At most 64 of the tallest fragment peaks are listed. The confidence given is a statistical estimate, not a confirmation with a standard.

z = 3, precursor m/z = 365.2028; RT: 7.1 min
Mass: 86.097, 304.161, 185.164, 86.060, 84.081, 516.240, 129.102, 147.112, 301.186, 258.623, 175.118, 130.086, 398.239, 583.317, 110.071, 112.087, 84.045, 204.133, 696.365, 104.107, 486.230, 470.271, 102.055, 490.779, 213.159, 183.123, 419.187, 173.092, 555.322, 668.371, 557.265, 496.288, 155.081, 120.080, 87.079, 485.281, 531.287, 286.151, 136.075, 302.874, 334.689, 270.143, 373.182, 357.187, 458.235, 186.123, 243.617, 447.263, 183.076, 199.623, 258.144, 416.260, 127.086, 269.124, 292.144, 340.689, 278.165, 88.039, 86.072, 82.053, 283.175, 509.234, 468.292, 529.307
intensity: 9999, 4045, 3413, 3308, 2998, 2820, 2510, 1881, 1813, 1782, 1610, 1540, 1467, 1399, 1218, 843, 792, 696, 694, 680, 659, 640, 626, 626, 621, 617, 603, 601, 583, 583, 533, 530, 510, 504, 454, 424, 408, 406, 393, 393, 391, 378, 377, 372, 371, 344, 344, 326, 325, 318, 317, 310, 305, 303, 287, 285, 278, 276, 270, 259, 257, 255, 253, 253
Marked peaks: 147.11 is y1 +K; 204.13 is y2 +G; 301.19 is y3 +P; 398.24 is y4 +P; 199.62 is y4++; 447.26 is y8++; 490.78 is y9++ +S; 486.23 is b4; 243.62 is b4++; 292.14 is b5++ +P; 696.37 is b6 +L; 129.10 is y1-H2O; 130.09 is y1-NH3; 186.12 is y2-H2O; 283.18 is y3-H2O; 183.08 is b2-H2O; 86.06 is a1; 173.09 is a2; 458.24 is a4; 668.37 is a6; 373.18 is internal-SER; 496.29 is internal-ERPL; 84.05 is imm(E-H2O); 84.08 is imm(K-NH3); 86.10 is imm(L/I); 102.06 is imm(E); 112.09 is imm(R-NH3)
Putative IDs:
- (ac)-ASERPLPPGK (0.90)
Explained intensity: 55% | Backbone bonds with an ion: 8 of 9 | From protein: Titin (Ttn, A2ASS6) | Species: Mus musculus | Order not fixed by the main ion series: E3-R4

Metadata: Source organism: Mus musculus. Sample details: genotype: wild type; treatment: anti-MCCA antibody pull-down. The protease used was trypsin. Mass spectrometer: Q Exactive. Fragmentation method: HCD.